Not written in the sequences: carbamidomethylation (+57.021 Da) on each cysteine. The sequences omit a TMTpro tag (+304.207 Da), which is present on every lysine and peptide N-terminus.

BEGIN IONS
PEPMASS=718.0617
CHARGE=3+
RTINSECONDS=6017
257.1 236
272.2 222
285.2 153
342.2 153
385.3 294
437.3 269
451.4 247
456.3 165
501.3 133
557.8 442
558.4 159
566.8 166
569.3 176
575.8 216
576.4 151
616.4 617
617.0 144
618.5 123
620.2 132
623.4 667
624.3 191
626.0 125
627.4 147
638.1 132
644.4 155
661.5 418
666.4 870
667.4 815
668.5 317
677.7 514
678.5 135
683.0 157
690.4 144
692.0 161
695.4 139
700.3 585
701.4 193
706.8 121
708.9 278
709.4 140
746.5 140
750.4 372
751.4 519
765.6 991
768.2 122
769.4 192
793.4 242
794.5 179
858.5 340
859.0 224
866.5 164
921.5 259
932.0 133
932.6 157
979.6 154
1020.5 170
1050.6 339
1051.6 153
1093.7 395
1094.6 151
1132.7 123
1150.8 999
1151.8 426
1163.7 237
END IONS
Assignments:
437.3 → y3
623.4 → y4
793.4 → y6
921.5 → y7
1020.5 → y8
768.2 → y13^2+
618.5 → b3
746.5 → b4
932.6 → b6
1132.7 → b8
566.8 → b8^2+
616.4 → b9^2+
765.6 → b12^2+
858.5 → b13^2+
932.0 → b14^2+
272.2 → y2-18
557.8 → b8-18^2+
624.3 → y4 isotope
Shortlist:
1) LSLQEGSLVQAVWFDR	90%
Theoretical neutral mass: 2151.1649 Da
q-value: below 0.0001
Residues whose order the peaks leave open: L1-L3, E5-G6, S7-L8, A11-V12, D15-R16

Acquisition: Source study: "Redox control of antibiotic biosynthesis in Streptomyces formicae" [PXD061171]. Species sampled: Streptomyces formicae. Sample details: material: whole-cell biomass; medium: SFM agar; time: 5 days growth. The sample was digested using trypsin. The measurements used Orbitrap Eclipse as the mass spectrometer and CID for fragmentation. Fragments were measured at unit resolution, so match them within 0.5 m/z.